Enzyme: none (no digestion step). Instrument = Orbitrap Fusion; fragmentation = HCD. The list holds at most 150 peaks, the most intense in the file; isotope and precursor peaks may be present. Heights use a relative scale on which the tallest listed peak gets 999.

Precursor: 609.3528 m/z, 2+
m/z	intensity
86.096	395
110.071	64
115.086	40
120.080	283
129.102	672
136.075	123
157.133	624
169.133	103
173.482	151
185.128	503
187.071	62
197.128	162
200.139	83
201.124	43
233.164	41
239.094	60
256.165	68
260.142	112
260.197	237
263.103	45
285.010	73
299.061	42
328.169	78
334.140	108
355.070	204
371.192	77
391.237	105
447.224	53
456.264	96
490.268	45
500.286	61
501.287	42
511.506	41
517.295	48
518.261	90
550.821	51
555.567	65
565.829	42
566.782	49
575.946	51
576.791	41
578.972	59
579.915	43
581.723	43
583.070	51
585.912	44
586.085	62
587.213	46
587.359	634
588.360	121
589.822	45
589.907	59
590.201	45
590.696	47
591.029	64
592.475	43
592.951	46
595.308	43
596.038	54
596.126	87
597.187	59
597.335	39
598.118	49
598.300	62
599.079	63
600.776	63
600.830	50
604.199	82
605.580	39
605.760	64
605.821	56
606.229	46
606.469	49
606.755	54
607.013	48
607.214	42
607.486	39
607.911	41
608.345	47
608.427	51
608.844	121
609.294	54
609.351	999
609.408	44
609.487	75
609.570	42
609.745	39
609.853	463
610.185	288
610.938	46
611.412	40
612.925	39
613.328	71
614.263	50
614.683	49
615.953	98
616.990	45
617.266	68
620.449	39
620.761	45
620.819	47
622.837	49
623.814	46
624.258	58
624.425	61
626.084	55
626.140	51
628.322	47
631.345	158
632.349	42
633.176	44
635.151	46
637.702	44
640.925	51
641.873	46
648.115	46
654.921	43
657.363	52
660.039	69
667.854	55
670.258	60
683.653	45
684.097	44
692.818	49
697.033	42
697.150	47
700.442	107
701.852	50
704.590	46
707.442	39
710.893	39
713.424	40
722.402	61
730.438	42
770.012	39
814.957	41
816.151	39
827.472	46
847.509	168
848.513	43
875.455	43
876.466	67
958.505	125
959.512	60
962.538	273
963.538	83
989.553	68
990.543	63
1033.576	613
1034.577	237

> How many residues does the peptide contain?
Residue count: 11.

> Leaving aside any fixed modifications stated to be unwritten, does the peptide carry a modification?
None.

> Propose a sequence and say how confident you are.
ALADFLPVMKL, 99%

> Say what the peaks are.
86.10 -> immonium L/I, 120.08 -> immonium F, 157.13 -> a2, 169.13 -> int PV-CO, 185.13 -> b2, 187.07 -> int AD, 197.13 -> int PV, 256.17 -> b3, 260.14 -> int MK, 260.20 -> y2, 263.10 -> int DF, 328.17 -> int PVM, 334.14 -> int ADF, 371.19 -> b4, 391.24 -> y3, 447.22 -> int LADF, 456.26 -> int PVMK, 490.27 -> a5, 517.30 -> y9++, 518.26 -> b5, 587.36 -> y5, 588.36 -> y5 13C, 609.35 -> p++, 631.35 -> b6, 632.35 -> b6 13C, 700.44 -> y6, 827.47 -> b8, 847.51 -> y7, 848.51 -> y7 13C, 958.51 -> b9, 959.51 -> b9 13C, 962.54 -> y8, 963.54 -> y8 13C, 1033.58 -> y9, 1034.58 -> y9 13C

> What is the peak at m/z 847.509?
Identity of m/z 847.509: y7 - the last 7 residues (FLPVMKL), charge 1+.